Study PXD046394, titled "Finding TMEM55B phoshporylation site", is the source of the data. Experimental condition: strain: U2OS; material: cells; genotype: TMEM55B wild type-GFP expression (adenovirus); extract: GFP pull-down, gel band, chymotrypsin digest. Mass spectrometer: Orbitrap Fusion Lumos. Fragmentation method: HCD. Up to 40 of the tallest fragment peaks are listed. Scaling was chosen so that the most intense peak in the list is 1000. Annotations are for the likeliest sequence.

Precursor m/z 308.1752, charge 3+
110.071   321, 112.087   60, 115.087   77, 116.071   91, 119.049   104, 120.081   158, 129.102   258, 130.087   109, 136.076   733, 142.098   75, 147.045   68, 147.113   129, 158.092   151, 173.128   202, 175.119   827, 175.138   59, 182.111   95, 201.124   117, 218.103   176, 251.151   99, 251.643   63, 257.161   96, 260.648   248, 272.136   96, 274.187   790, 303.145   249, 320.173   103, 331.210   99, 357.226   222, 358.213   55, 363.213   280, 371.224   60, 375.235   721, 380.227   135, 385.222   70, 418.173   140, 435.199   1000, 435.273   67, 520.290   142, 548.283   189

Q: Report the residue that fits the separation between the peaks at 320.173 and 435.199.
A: The residue mass of aspartate (D) is 115.027, which matches the gap of 115.026.

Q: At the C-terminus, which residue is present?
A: R (arginine).

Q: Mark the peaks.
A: 112.09 is Imm-R-17 | 136.08 is Imm-Y | 158.09 is y1-17 | 173.13 is internal-TV-28 | 175.12 is y1 | 201.12 is internal-TV | 218.10 is b3^2 | 257.16 is y2-17 | 272.14 is internal-RD | 274.19 is y2 | 303.15 is b2-17 | 320.17 is b2 | 357.23 is y3-18 | 371.22 is y6-18^2 | 375.24 is y3 | 380.23 is y6^2 | 385.22 is internal-RDL | 418.17 is b3-17 | 435.20 is b3 | 520.29 is a4 | 548.28 is b4

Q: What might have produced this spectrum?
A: YRDLTVR
Reliability: high, 99%

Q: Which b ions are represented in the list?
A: b2, b3 and b4.

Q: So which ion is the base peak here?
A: m/z 435.199 is due to b3, that is, the first 3 residues (YRD), charge 1+.